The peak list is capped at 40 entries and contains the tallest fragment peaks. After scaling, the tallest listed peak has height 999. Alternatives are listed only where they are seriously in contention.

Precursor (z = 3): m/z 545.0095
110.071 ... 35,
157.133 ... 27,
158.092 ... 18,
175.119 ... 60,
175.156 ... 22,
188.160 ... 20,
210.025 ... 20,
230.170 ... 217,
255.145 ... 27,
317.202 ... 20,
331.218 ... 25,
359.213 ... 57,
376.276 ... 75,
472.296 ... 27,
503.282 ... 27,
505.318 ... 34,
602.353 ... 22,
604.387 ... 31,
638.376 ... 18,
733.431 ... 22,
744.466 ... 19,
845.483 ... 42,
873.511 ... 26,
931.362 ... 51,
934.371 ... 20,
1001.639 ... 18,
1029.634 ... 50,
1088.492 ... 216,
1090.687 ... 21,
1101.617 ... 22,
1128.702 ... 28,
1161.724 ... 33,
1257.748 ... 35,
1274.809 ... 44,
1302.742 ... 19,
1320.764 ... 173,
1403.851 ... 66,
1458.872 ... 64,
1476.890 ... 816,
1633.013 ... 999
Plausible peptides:
1) [TMT6plex]-ELAK[TMT6plex]EVEK[TMT6plex] (confidence 0.90)
Molecular formula: C65[13C]12H132N13[15N]3O21
Share of listed intensity explained: 48%
From protein: 3-hydroxyisobutyrate dehydrogenase, mitochondrial (HIBADH, P31937)
Location: 142-149
Peak labels: 230.170 cleaved tag; 331.218 a1; 359.213 b1; 376.276 y1; 472.296 b2; 505.318 y2; 604.387 y3; 733.431 y4; 1001.639 a5; 1029.634 b5; 1090.687 y5; 1128.702 b6; 1161.724 y6; 1257.748 b7; 1274.809 y7; 1633.013 precursor

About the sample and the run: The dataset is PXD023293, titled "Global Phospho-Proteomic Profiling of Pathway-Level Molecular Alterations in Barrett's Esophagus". The sample was obtained from Homo sapiens. Biopsies lysed in 8 M urea, homogenized, reduced/alkylated, trypsin digested, TMT-11plex labelled and pooled; offline reverse-phase fractionation (discovery cohort); TiO2 phosphopeptide enrichment; Easy nLC 1200 nanoflow LC on Q Exactive HF-X, HCD; MaxQuant search. Conditions of this sample: material: esophageal biopsy; multiplexed: Barrett's esophagus, paired adjacent normal and non-Barrett's control biopsies. Proteolysis was carried out with trypsin. Mass spectrometer used: Q Exactive HF-X. Peaks come from MaxQuant's processed lists, in which most multiply charged fragments are given as 1+.